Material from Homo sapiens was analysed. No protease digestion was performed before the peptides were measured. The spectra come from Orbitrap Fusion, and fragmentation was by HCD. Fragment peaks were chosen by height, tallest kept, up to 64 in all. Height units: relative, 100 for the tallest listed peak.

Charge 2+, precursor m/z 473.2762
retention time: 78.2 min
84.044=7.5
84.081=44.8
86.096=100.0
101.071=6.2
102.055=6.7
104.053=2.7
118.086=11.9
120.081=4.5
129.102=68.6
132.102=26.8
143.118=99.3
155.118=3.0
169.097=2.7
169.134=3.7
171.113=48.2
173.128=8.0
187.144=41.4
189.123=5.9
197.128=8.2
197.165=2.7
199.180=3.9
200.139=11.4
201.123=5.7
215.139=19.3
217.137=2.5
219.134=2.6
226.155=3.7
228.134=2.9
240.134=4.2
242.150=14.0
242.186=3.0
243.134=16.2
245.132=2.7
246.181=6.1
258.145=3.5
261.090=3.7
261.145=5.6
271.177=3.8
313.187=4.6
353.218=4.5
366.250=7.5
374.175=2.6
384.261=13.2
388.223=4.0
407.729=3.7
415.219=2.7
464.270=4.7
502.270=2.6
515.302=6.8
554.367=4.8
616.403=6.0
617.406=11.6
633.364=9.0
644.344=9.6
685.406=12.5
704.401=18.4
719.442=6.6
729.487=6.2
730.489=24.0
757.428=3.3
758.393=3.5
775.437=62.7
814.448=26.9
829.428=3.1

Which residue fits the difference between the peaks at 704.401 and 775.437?
Taking the difference yields 71.036, in agreement with alanine (A), residue mass 71.037.

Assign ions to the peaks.
84.044 imm(E-18); 84.081 imm(K-17); 86.096 imm(L/I); 102.055 imm(E); 104.053 imm(M); 132.102 y1; 143.118 a2; 171.113 b2; 200.139 AK internal; 217.137 LM-28 internal; 242.150 b3; 242.186 KL internal; 243.134 y2-18; 245.132 LM internal; 261.090 ME internal; 261.145 y2; 271.177 AAK internal; 313.187 b4; 374.175 y3-18; 384.261 LAAK internal; 388.223 y7^2; 407.729 b8^2; 464.270 precursor-18^2; 502.270 KLME internal; 554.367 b6; 633.364 y5; 685.406 b7; 704.401 y6; 757.428 y7-18; 775.437 y7; 814.448 b8

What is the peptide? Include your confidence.
GLAAKLMEL (firm, 99%)

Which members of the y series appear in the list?
y1, y2, y5, y6 and y7.

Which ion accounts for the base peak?
At m/z 86.096: imm(L/I), corresponding to the immonium ion of leucine or isoleucine.

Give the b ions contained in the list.
b2, b3, b4, b6, b7 and b8.

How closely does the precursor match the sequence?
The error is +1.4 ppm, given a calculated m/z of 473.2755.